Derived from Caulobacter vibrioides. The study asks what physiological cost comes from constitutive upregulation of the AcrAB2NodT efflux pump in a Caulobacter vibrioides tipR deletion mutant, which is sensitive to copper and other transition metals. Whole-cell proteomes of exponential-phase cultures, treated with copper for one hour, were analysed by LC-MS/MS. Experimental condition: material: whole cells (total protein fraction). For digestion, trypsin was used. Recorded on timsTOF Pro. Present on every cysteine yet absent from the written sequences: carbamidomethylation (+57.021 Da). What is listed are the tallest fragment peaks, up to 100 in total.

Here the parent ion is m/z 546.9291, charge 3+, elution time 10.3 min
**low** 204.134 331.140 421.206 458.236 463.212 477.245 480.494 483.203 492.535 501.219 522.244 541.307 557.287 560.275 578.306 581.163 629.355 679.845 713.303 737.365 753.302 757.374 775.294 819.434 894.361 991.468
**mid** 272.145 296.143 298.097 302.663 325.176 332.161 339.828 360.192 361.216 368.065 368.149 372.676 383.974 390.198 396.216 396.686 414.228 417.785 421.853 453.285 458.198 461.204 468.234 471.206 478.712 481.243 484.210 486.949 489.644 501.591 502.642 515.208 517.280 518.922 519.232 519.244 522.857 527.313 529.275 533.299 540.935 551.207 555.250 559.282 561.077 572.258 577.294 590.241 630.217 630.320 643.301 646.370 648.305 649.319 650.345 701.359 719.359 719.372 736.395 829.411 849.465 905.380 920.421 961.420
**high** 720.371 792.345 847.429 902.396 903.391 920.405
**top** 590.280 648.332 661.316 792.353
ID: KSTPYAAQMAAEDAGK - confident
Modified residues: none
Formula: C69H111N19O25S
Precursor mass error: -3.9 ppm
Backbone bonds with an ion: 10 of 15
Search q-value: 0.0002
Neutral mass: 1637.765 Da
Residues the ladder does not order: K1-P4, D13-A14, G15-K16
Explained peaks:
204.134: y2
332.161: int PYA
360.192: b7++
390.198: y4
396.686: y8++
414.228: b4
519.244: y5
540.935: prec-H2O+++
559.282: b5-H2O
560.275: b5-NH3
572.258: y6-H2O
577.294: b5
590.280: y6
630.320: b6-H2O
643.301: y7-H2O
648.332: b6
661.316: y7
701.359: b7-H2O
719.372: b7
792.353: y8
819.434: a8
829.411: b8-H2O
847.429: b8
902.396: y9-H2O
903.391: y9-NH3
920.421: y9
991.468: y10